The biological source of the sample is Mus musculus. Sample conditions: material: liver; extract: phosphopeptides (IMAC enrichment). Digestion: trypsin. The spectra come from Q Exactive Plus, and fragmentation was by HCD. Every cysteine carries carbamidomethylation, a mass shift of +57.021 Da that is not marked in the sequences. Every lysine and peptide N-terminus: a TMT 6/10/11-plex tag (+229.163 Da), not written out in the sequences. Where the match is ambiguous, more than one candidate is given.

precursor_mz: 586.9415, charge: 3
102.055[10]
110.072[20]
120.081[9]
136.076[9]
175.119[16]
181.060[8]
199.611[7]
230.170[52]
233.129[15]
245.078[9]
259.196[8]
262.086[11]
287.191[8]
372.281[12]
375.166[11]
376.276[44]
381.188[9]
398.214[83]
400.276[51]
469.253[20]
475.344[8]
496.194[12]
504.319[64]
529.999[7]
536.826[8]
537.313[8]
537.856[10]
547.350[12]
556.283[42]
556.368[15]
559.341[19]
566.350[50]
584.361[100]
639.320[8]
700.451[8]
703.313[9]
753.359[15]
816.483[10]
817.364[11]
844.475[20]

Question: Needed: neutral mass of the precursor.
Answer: M = (m/z − 1.00728) × 3 = 1757.803 Da.

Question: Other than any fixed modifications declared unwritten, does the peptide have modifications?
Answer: Yes, the following: oxidation on M8 and phosphorylation on S13.

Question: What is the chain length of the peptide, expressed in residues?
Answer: It has 14 residues.

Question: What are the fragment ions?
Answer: imm. Y = 136.076 | y1 = 175.119 | y4-H3PO4^2+ = 199.611 | whole tag = 230.170 | a1 = 259.196 | NM[Oxidation] internal = 262.086 | b1 = 287.191 | a2 = 372.281 | PYN internal = 375.166 | y4-H3PO4 = 398.214 | b2 = 400.276 | y5-H3PO4 = 469.253 | y4 = 496.194 | y6-H3PO4 = 556.283 | a4 = 556.368 | b4-H2O = 566.350 | b4 = 584.361 | y7-H3PO4 = 703.313 | a6 = 816.483 | y8-H3PO4 = 817.364 | b6 = 844.475

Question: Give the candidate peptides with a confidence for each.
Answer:
* GLPSPYNM[Oxidation]SAPGS[Phospho]R | 99%

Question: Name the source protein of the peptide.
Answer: Desmoplakin (Dsp, E9Q557), residues 2824 to 2837.